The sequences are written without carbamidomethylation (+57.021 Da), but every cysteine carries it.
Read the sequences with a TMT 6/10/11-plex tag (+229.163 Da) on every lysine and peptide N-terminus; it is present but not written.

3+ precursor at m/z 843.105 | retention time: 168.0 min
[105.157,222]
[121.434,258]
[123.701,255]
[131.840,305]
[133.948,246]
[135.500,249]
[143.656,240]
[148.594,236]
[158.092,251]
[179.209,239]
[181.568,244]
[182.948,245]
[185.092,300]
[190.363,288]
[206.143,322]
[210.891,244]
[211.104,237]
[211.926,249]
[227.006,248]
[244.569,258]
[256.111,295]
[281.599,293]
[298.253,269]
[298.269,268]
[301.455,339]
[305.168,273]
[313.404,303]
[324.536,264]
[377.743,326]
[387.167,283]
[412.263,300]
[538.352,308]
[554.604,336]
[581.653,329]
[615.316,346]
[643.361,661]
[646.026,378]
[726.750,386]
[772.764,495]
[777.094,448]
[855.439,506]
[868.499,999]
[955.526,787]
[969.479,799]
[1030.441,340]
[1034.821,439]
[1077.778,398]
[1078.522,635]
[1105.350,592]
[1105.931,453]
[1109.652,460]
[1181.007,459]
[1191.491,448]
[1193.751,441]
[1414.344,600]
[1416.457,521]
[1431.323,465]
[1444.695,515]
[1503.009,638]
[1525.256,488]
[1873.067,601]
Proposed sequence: IANDPDNVFEVESPNGLQAIR
Chance of being right: 90%
Also possible: none found
Calculated mass: 2526.2917 Da; Intensity explained: 17%; Cleavages seen: 5 of 20; Source protein: VWFA domain-containing protein (MGAL_10B052808, A0A8B6CB10); Residues: 412-432; Species: Mytilus galloprovincialis; Measured neutral mass: 2526.293 Da; Residues whose order the peaks leave open: I1-D4, P5-D6, V8-E12, P14-R21
Labelled peaks: {"y(1)-NH3": 158.092, "b(4)": 643.361, "b(6)": 855.439, "y(8)": 868.499, "y(9)": 955.526, "b(7)": 969.479}

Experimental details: Species of origin: Mytilus galloprovincialis. Conditions of this sample: run type: fraction series; material: gills; mixed conditions: control, solvent control (acetone) and TDCPP 10 µg/L at 7 and 28 days; extract: high pH reversed-phase peptide fraction; fraction: fraction 3. The peptides come from proteins digested with trypsin. Acquisition instrument: LTQ Orbitrap Elite.